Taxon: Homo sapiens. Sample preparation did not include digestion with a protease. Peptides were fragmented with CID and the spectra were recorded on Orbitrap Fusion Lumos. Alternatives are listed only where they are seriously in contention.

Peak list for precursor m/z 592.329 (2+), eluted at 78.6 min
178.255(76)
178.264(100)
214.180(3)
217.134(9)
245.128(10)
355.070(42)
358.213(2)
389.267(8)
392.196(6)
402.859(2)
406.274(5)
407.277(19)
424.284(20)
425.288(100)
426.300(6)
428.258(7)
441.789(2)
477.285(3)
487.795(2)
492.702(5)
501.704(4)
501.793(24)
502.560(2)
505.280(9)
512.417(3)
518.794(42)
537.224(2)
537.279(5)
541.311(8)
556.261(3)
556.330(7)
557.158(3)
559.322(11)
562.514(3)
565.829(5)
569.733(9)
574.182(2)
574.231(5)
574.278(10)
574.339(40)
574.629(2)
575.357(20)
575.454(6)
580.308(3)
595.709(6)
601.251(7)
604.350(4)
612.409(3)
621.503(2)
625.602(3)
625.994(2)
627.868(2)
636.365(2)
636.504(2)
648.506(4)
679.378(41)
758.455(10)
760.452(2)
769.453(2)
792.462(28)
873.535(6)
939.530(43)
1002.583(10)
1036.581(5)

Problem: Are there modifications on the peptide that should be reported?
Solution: Nope.

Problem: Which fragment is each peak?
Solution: 580.308 [y4+]; 679.378 [y5+ +V]; 792.462 [y6+ +L]; 939.530 [y7+ +F]; 1036.581 [y8+ +P]; 518.794 [y8++]; 245.128 [b2+ +FP]; 392.196 [b3+ +F]; 505.280 [b4+ +L]; 604.350 [b5+ +V]; 760.452 [b6+ +R]; 873.535 [b7+ +L]; 1002.583 [b8+ +E]; 501.793 [b8++]; 217.134 [a2+]; 477.285 [a4+]; 358.213 [internal-PFL]

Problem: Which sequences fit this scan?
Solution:
1. FPFLVRLEY, probability 99%

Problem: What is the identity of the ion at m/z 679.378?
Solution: m/z 679.378 is labelled y5+, which refers to the last 5 residues (VRLEY), charge 1+.

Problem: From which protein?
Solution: cAMP-dependent protein kinase catalytic subunit beta (PRKACB, P22694), residues 101 to 109.